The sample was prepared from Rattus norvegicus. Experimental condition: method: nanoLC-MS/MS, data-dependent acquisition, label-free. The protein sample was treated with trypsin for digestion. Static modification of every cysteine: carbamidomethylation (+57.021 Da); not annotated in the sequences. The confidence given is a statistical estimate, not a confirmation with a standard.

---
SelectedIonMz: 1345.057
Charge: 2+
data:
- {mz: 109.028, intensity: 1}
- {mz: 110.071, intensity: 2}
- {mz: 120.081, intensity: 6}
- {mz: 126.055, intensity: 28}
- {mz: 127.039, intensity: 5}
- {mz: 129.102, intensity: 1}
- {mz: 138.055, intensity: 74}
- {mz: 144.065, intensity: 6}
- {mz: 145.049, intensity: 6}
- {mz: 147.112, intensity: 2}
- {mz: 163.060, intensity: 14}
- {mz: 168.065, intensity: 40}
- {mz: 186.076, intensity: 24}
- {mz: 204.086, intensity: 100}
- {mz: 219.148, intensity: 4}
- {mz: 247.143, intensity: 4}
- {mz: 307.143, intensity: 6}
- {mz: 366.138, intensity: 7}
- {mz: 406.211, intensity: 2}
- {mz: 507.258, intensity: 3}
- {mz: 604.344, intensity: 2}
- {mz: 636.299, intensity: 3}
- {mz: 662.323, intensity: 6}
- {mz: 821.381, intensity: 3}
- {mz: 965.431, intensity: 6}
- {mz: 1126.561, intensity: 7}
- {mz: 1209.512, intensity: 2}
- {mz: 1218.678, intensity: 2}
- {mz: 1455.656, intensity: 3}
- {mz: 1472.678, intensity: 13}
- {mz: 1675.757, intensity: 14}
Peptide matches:
* VFFN[Glycan:HexNAc2Hex5]GSGQETVCK - 0.90
Mods: an N-glycan of composition HexNAc2Hex5 on N4
Chemical formula: C110H173N19O56S
Calculated monoisotopic mass: 2688.0994 Da
Explained intensity: 81%
Cleavages seen: 8 of 12
Protein match: Pro-epidermal growth factor (Egf, P07522)
Organism: Rattus norvegicus
Residues the ladder does not order: V1-F2, F3-N4, G5-S6, G7-Q8
Annotation: {"120.081": "immonium F", "129.102": "y_1-H2O", "138.055": "oxonium HexNAc fragment", "144.065": "oxonium HexNAc fragment", "147.112": "y_1", "168.065": "oxonium HexNAc-2H2O", "186.076": "oxonium HexNAc-H2O", "204.086": "oxonium HexNAc", "219.148": "a_2", "247.143": "b_2", "307.143": "y_2", "366.138": "oxonium HexHexNAc", "406.211": "y_3", "507.258": "y_4", "636.299": "y_5", "821.381": "y_7", "965.431": "y_9", "1209.512": "y_11-NH3", "1472.678": "Y0", "1675.757": "Y1"}